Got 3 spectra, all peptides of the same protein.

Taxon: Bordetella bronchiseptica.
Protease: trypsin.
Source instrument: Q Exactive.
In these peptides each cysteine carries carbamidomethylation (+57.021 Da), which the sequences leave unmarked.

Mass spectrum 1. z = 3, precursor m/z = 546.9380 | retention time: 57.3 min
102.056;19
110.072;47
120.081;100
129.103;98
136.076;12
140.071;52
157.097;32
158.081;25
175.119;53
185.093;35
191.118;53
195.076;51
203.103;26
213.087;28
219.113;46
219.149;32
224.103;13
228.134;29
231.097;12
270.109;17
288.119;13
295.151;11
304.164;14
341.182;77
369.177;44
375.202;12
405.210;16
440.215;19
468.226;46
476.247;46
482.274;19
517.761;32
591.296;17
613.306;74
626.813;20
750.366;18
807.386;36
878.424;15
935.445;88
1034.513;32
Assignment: ETGVAFVGAGHHATER
Conf.: 99%
Marked peaks: 102.056: a(1), 110.072: immonium H, 120.081: immonium F, 129.103: int GV-CO, 157.097: int GV, 175.119: y(1), 191.118: int AF-CO, 203.103: a(2), 213.087: b(2)-H2O, 219.113: int AF, 228.134: int GVA, 231.097: b(2), 270.109: b(3)-H2O, 288.119: b(3), 304.164: y(2), 369.177: b(4)-H2O, 375.202: int GVAF, 405.210: y(3), 440.215: b(5)-H2O, 468.226: y(9) 2+, 476.247: y(4), 517.761: y(10) 2+, 591.296: y(11) 2+, 613.306: y(5), 626.813: y(12) 2+, 750.366: y(6), 807.386: y(7), 878.424: y(8), 935.445: y(9), 1034.513: y(10)

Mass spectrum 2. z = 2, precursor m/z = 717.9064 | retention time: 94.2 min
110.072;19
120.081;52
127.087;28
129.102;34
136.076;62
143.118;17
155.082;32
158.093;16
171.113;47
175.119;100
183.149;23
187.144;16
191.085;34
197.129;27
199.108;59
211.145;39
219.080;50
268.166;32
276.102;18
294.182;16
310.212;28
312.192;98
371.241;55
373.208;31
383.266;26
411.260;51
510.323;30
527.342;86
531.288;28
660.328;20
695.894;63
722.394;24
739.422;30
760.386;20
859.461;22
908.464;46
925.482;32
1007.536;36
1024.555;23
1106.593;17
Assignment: TPLVVGEPDRPVR
Conf.: 99%
Marked peaks: 158.093: y(1)-NH3, 171.113: a(2), 175.119: y(1), 183.149: int PL-CO, 197.129: int PV, 199.108: b(2), 211.145: int PL, 294.182: b(3)-H2O, 310.212: int PLV, 312.192: b(3), 371.241: y(3), 383.266: a(4), 411.260: b(4), 527.342: y(4), 722.394: y(6)-NH3, 739.422: y(6), 908.464: b(9), 925.482: y(8), 1007.536: y(9)-NH3, 1024.555: y(9), 1106.593: y(10)-NH3

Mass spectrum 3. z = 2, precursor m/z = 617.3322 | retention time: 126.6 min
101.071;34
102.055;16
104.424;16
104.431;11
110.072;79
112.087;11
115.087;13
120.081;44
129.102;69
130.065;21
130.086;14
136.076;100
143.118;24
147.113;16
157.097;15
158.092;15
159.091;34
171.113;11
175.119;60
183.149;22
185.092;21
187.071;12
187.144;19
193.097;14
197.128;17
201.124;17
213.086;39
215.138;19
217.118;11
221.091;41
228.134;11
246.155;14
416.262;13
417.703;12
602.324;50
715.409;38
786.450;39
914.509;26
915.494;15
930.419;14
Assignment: YGVQALGEAVAR
Conf.: 99%
Marked peaks: 101.071: immonium Q, 102.055: immonium E, 112.087: immonium R-NH3, 136.076: immonium Y, 158.092: y(1)-NH3, 175.119: y(1), 193.097: a(2), 221.091: b(2), 246.155: y(2), 416.262: y(4), 602.324: y(6), 715.409: y(7), 786.450: y(8), 914.509: y(9)

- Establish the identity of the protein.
  Dinuclear metal center protein, YbgI family (L490_4691, A0ABR4RNV6).

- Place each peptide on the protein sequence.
  TPLVVGEPDRPVR (165-177), ETGVAFVGAGHHATER (216-231), YGVQALGEAVAR (232-243).

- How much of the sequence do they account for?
  The sequence coverage is 41 of 258 residues, equal to 16%.